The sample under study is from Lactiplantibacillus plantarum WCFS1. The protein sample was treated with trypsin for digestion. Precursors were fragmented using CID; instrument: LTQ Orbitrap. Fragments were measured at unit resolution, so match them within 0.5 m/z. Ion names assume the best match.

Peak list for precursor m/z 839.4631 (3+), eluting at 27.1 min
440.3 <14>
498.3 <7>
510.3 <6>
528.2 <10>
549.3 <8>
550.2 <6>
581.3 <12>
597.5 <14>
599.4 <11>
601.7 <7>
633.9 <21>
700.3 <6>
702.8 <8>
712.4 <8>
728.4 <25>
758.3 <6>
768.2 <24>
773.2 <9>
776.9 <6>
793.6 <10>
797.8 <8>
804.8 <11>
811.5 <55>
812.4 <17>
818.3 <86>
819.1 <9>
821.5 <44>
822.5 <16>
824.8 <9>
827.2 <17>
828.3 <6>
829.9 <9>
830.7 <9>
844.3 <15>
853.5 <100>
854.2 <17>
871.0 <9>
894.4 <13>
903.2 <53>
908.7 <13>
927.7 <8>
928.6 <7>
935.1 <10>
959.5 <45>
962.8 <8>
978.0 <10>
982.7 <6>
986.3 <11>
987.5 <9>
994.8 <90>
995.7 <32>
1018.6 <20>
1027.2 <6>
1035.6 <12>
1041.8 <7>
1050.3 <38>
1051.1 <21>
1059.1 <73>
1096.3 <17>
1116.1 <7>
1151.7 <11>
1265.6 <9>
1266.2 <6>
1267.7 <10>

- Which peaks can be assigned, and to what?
  549.3 [y4] | 498.3 [y9^2] | 633.9 [y12^2 +GLT] | 853.5 [y16^2] | 903.2 [y17^2 +V] | 959.5 [y18^2 +L] | 1059.1 [y20^2 +QA] | 1151.7 [y22^2 +GK] | 528.2 [b5] | 599.4 [b6 +A] | 712.4 [b7 +L] | 811.5 [b8 +V] | 986.3 [y19-18^2] | 1050.3 [y20-18^2] | 793.6 [b8-18] | 1018.6 [b10-18] | 804.8 [y15^2 or b16^2] | 908.7 [b9 or y8] | 812.4 [b8 13C]

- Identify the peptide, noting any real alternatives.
  TLGKQALVPQVDGLTSGSSKLNM[Oxidation]R
P(correct): 0.99